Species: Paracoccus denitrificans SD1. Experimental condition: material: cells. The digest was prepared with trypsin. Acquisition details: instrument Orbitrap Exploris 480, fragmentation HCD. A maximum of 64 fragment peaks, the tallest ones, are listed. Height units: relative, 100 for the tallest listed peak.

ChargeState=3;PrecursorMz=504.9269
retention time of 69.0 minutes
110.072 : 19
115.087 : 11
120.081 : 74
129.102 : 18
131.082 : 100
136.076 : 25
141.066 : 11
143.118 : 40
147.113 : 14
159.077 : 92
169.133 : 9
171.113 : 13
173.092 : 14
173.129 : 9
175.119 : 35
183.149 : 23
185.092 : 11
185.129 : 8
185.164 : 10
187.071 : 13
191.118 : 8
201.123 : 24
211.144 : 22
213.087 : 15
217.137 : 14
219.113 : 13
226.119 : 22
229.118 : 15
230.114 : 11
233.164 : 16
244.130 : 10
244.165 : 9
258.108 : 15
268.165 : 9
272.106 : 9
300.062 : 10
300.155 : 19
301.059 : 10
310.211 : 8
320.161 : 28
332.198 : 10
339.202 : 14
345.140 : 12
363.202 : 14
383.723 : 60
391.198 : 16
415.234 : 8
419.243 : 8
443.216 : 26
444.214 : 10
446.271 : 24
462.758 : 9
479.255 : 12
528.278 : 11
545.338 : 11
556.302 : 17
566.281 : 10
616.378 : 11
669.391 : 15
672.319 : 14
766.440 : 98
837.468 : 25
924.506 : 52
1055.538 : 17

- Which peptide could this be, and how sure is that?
  SAADLMSAPLIHMR (0.99)

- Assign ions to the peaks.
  {"110.072": "H immonium", "131.082": "a_2+", "141.066": "b_2-H2O+", "159.077": "b_2+", "175.119": "y_1+", "183.149": "int(PL-CO)", "187.071": "int(AD)", "201.123": "int(DL-CO)", "211.144": "int(PL)", "229.118": "int(DL)", "230.114": "b_3+", "258.108": "int(AAD)", "300.155": "int(ADL)", "345.140": "b_4+", "383.723": "y_6++", "419.243": "y_7++", "443.216": "y_3+", "462.758": "y_8++", "528.278": "y_9++", "556.302": "y_4+", "669.391": "y_5+", "766.440": "y_6+", "837.468": "y_7+", "924.506": "y_8+"}

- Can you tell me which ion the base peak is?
  That's a_2+ at m/z 131.082, in other words the first 2 residues (SA), charge 1+, minus CO.

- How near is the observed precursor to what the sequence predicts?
  m/z calculated: 504.9269. Resulting error: 0.0 ppm.